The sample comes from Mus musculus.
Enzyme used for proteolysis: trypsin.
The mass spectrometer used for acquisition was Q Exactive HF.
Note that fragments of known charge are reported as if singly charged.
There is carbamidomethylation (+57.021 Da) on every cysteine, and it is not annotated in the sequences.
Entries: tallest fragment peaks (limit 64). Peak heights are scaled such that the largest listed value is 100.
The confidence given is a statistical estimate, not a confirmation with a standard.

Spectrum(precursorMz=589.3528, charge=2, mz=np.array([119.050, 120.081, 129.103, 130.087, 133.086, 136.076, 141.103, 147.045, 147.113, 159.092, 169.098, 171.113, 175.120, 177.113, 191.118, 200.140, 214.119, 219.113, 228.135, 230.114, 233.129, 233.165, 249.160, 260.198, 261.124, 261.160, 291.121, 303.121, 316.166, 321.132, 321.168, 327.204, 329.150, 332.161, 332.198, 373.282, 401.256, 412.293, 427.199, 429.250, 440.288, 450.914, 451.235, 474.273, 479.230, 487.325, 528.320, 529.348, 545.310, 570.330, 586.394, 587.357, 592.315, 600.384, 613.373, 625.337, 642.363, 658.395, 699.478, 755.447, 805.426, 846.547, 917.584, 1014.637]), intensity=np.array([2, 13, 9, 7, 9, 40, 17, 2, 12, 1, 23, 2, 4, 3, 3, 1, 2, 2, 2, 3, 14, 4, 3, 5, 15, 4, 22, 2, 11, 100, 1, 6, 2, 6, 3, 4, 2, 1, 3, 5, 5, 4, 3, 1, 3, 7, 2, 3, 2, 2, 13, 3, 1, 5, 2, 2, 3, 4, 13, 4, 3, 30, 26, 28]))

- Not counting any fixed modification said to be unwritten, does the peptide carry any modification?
  No, nothing to report.

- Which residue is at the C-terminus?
  Lysine (K).

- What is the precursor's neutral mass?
  1176.691 Da, calculated as (m/z − 1.00728) × 2.

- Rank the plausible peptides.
  YPAFIVNLIK
Confidence: high, 99%

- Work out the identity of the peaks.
  * 147.113 = y1
* 260.198 = y2
* 373.282 = y3
* 487.325 = y4
* 586.394 = y5
* 699.478 = y6
* 846.547 = y7
* 917.584 = y8
* 1014.637 = y9
* 261.124 = b2
* 332.161 = b3
* 479.230 = b4
* 592.315 = b5
* 805.426 = b7
* 129.103 = y1-H2O
* 130.087 = y1-NH3
* 233.129 = a2
* 451.235 = a4
* 141.103 = PA-CO internal
* 169.098 = PA internal
* 191.118 = AF-CO internal
* 200.140 = NL-CO internal
* 214.119 = VN internal
* 219.113 = AF internal
* 228.135 = NL internal
* 233.165 = FI-CO internal
* 261.160 = FI internal
* 316.166 = PAF internal
* 327.204 = IVN internal
* 332.198 = AFI internal
* 429.250 = PAFI internal
* 440.288 = IVNL internal
* 474.273 = FIVN internal
* 528.320 = PAFIV internal
* 642.363 = PAFIVN internal
* 120.081 = imm(F)
* 136.076 = imm(Y)

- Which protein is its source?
  Large ribosomal subunit protein bL20m (Mrpl20, Q9CQL4), residues 83 to 92.

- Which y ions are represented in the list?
  y1, y2, y3, y4, y5, y6, y7, y8 and y9.